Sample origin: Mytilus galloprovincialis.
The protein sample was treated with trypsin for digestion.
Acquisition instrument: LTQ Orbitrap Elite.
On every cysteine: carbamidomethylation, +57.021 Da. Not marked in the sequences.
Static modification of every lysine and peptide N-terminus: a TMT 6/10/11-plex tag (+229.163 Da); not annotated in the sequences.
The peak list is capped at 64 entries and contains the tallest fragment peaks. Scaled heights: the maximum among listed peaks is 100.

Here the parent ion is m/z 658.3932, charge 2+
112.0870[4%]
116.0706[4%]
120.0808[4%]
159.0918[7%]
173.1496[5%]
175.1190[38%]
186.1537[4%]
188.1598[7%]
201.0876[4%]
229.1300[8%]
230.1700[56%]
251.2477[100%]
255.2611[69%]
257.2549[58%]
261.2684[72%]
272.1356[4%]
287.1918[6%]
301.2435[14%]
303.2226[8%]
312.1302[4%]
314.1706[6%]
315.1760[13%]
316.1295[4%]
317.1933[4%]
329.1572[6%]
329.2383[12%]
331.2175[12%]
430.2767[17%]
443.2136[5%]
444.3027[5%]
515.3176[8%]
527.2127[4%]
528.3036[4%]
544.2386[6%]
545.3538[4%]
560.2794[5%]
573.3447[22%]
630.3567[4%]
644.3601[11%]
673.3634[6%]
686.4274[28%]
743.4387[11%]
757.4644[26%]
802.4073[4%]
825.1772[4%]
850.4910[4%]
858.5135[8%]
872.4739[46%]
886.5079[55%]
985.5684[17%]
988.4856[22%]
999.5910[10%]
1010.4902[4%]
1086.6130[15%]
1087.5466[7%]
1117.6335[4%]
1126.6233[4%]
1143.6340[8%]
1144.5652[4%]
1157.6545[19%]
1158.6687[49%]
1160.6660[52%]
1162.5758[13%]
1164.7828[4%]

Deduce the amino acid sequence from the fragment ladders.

The 2+ precursor at m/z 658.3932 corresponds to a neutral mass of 1314.772 Da.

y ladder, read from the C-terminal end, beginning with water plus a proton (19.018):
y1 175.1190: +156.1012 = R
y3 317.1933: +142.0743 = perhaps A + A
y4 430.2767: +113.0834 = L/I
y6 630.3567: +200.0800 = possibly A + E
y7 743.4387: +113.0820 = L/I
y9 985.5684: +242.1297 = possibly E + L/I
Last y -> MH+ (whole peptide): 330.21 = T with the terminal +229.16

b series (read from the N-terminus; start 1.007, a proton):
b1 331.2175: +330.2102 = T with the terminal +229.16
b2 444.3027: +113.0852 = L/I
b3 573.3447: +129.0420 = E
b4 686.4274: +113.0827 = L/I
b5 757.4644: +71.0370 = A
b6 886.5079: +129.0435 = E
b7 999.5910: +113.0831 = L/I
From: last b ion; to: whole peptide (MH+ - H2O); difference: 298.18 = an unresolved gap

Together the steps give TLELAEL[142.0743]R, with each open stretch written as its mass. Any L could be I.

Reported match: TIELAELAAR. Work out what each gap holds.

AA accounts for the 142.0743 gap (calc. 142.074).
The whole peptide comes to 1314.771 Da, against 1314.772 measured.

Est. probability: 0.99
Explained peaks: imm(R-NH3) at 112.0870, y(1) at 175.1190, y(2)-NH3 at 229.1300, intact tag at 230.1700, a(1) at 303.2226, int. ELA at 314.1706, y(3) at 317.1933, b(1) at 331.2175, y(4) at 430.2767, int. ELAE at 443.2136, b(2) at 444.3027, a(3) at 545.3538, b(3) at 573.3447, y(6) at 630.3567, b(4) at 686.4274, y(7) at 743.4387, b(5) at 757.4644, a(6) at 858.5135, b(6) at 886.5079, y(9) at 985.5684, b(7) at 999.5910
Probably mixed in: VWELDVGNR [z=2] - b(2) at 515.3176, y(5) at 560.2794, b(3) at 644.3601, y(6) at 673.3634, y(7) at 802.4073, b(5) at 872.4739, y(8) at 988.4856